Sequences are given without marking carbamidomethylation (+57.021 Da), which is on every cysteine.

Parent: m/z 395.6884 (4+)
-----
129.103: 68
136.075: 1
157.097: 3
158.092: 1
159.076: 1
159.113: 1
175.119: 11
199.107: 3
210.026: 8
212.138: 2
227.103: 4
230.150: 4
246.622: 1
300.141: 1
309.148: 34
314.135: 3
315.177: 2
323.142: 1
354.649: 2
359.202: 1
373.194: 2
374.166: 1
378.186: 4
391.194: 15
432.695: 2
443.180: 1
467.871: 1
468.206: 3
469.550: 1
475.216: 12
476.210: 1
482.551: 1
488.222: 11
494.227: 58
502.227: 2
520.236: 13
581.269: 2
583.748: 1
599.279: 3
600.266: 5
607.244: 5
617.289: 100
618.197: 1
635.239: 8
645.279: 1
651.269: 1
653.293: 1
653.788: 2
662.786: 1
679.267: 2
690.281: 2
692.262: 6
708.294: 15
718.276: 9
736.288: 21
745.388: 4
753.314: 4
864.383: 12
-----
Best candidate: VGTRCCTKPESER - confident, 99%
Modified residues: only the fixed ones
Intensity explained: 73%
Cleavages seen: 8 of 12
Taxon: Bos taurus
Residues the ladder does not order: T3-R4, C5-T7, S11-E12
Interpreted peaks:
| m/z | ion |
|---|---|
| 129.10 | a2 |
| 157.10 | b2 |
| 158.09 | y1-NH3 |
| 159.08 | internal GT |
| 175.12 | y1 |
| 199.11 | internal PE-CO |
| 227.10 | internal PE |
| 230.15 | a3 |
| 300.14 | y5-H2O²⁺ |
| 309.15 | y5²⁺ |
| 314.14 | internal PES |
| 315.18 | internal GTR |
| 373.19 | y6²⁺ |
| 374.17 | y3-NH3 |
| 391.19 | y3 |
| 443.18 | internal PESE |
| 475.22 | y11³⁺ |
| 494.23 | y12³⁺ |
| 502.23 | y4-H2O |
| 520.24 | y4 |
| 583.75 | y9²⁺ |
| 599.28 | y5-H2O |
| 600.27 | y5-NH3 |
| 617.29 | y5 |
| 653.29 | y10-NH3²⁺ |
| 745.39 | y6 |

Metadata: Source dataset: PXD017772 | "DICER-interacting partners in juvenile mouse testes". The sample was sourced from Mus musculus. Sample details: material: testis lysate; time: 17-18 days postpartum; treatment: anti-DICER immunoprecipitation; extract: immunoprecipitate, on-bead trypsin digest. The peptides come from proteins digested with trypsin. The peptide ions were fragmented by HCD; the mass spectrometer was Q Exactive HF-X.